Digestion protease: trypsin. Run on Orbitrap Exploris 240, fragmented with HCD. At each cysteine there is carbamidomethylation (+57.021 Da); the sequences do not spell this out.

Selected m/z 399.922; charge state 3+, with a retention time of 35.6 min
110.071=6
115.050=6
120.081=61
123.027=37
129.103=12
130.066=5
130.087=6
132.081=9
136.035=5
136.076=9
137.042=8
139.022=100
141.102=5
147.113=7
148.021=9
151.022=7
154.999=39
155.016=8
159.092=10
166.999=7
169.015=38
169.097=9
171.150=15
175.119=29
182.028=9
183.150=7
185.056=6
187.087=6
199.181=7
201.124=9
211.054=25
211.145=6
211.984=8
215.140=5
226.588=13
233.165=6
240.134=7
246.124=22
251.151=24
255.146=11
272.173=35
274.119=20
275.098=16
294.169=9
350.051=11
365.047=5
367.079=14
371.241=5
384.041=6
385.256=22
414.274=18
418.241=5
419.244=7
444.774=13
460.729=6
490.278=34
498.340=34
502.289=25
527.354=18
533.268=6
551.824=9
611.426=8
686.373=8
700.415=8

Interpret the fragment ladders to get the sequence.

The precursor at m/z 399.922, charge 3+, has a neutral mass of 1196.744 Da.

y fragments, read from the C-terminus, starting with one water and one proton (19.018):
y1 175.119: +156.101 = R
y2 272.173: +97.054 = P
y3 385.256: +113.083 = L/I
y4 498.340: +113.084 = L/I
y5 611.426: +113.086 = L/I
From the final y ion to the full peptide (MH+): 586.33 = a gap that this step does not resolve

b series, reading in from the N-terminus, initial value a proton (1.007):
b2 251.151: +250.144 = possibly H + L/I (order not shown)
b4 419.244: +168.093 = possibly A + P (order not shown)
b5 490.278: +71.034 = A
b7 700.415: +210.137 = possibly L/I + P (order not shown)

From b 490.278, y 611.426 and the neutral mass: 97.05 = P

Combined: [250.144 Da][168.093 Da]APLLLPR. These steps give only the mass of each gap. Leu and Ile weigh the same, so both are written L.

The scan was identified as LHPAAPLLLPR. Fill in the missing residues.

The gap of 250.144 is LH, calculated 250.143.
The gap of 168.093 is PA, calculated 168.090.
Peptide mass: 1196.739 Da (calculated).

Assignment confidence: high
Peak labels:
y2	272.173
y4	498.340
b5	490.278
y1	175.119
b2	251.151
y3	385.256
y2-NH3	255.146
b6^2	294.169
b7	700.415
y5	611.426
b4	419.244
internal PAA	240.134
Imm-H	110.071